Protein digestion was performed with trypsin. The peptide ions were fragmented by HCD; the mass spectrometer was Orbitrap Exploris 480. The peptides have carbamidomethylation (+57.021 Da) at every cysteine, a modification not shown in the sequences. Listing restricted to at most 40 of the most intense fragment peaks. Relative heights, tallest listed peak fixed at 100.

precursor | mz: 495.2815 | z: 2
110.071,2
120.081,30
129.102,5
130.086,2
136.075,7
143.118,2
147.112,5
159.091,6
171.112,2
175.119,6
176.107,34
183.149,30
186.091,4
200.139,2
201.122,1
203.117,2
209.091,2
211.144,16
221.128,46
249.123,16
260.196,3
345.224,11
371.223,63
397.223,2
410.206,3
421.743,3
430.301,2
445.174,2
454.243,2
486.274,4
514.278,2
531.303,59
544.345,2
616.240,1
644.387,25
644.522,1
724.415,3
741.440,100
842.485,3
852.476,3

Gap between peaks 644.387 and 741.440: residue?
Observed 97.053, residue mass 97.053, matched to proline (P).

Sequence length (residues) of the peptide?
8 residues long.

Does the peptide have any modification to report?
No, none to report.

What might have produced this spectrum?
FTPLWGIR
Certainty: 99%

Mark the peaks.
y6 = 741.440, y6 2+ = 371.223, y4 = 531.303, a2 = 221.128, PL-CO internal = 183.149, imm. F = 120.081, y5 = 644.387, PL internal = 211.144, b2 = 249.123, y3 = 345.224, imm. W = 159.091, y1 = 175.119, prec-H2O 2+ = 486.274, y7 2+ = 421.743, y6-NH3 = 724.415, y7 = 842.485, y4-NH3 = 514.278, PLWG internal = 454.243, PLW internal = 397.223, GI internal = 171.112, GI-CO internal = 143.118

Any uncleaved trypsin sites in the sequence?
Count: 0.

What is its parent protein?
Outer membrane protein 40 (BILFYP9_00910, A0A6N2S3L5, Bacteroides intestinalis), residues 75 to 82 (shared; other genes: 4).

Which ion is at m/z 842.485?
Ion y7 is the peak at m/z 842.485: the last 7 residues (TPLWGIR), charge 1+.